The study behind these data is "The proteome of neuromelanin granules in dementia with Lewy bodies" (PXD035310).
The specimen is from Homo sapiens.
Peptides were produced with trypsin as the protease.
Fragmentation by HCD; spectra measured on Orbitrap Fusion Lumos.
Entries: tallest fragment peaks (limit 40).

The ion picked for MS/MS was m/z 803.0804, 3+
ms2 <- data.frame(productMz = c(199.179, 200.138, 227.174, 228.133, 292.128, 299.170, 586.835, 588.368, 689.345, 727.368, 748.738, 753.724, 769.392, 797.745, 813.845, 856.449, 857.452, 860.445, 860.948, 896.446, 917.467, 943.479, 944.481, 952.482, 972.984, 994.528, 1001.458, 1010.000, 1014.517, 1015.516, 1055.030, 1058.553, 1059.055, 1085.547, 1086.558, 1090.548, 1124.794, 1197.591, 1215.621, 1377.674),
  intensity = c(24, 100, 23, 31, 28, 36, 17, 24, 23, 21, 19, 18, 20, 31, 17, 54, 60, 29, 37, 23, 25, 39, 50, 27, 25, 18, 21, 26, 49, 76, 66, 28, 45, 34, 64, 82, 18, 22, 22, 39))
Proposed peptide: (+57.02)-AVAFQNPQTHVIENLHAAAYR
Match probability: 0.35
Labelled peaks: 200.138 is a2 | 228.133 is b2 | 299.170 is b3 | 727.368 is y19+++ | 860.445 is b15++ | 860.948 is b15++ isotope | 917.467 is y16++ | 972.984 is y17-NH3++ | 1055.030 is y18++ | 1090.548 is y19++